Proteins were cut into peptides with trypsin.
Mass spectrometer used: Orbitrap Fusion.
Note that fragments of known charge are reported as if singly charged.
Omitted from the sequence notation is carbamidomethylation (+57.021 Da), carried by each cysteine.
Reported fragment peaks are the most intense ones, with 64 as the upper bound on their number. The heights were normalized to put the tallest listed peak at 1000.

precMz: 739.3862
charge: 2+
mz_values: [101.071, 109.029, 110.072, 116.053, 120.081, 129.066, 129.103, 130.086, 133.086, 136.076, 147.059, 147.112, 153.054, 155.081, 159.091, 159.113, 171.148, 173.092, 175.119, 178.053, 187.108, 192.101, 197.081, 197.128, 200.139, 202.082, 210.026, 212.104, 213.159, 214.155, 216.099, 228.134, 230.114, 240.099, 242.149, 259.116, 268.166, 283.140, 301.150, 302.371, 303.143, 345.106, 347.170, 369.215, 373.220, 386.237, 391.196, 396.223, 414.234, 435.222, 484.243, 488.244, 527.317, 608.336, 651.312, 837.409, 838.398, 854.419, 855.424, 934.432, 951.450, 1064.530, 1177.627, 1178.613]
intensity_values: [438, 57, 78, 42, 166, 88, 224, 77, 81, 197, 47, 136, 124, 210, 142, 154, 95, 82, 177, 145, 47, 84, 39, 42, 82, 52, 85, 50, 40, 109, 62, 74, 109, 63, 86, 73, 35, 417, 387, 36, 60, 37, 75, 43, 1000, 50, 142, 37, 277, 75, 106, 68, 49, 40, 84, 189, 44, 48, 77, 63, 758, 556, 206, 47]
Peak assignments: y3 (373.22); y8 (951.45); y9 (1064.53); imm. Q (101.07); b3-H2O (283.14); b3 (301.15); b4 (414.23); b2-H2O (155.08); y10 (1177.63); imm. Y (136.08); y7 (837.41); y1 (175.12); int. VS-CO (159.11); int. QL-CO (214.16); int. TQ (230.11); int. QL (242.15); y5 (651.31); b2 (173.09); int. LN-CO (200.14); int. LN (228.13); y4 (488.24); y8-NH3 (934.43); a4 (386.24); int. TQ-H2O (212.10); b5 (527.32); int. VS (187.11); b4-H2O (396.22)
Interpretation: ATQLLNVSYDPTR (prob. 99%)
Modified residues: none
Elemental formula: C64H104N18O22
Precursor error: +0.4 ppm
Intensity explained: 67%
Bonds covered: 9 of 12
Measured neutral mass: 1476.758 Da
Order not shown by the fragments: A1-T2, V7-S8, P11-T12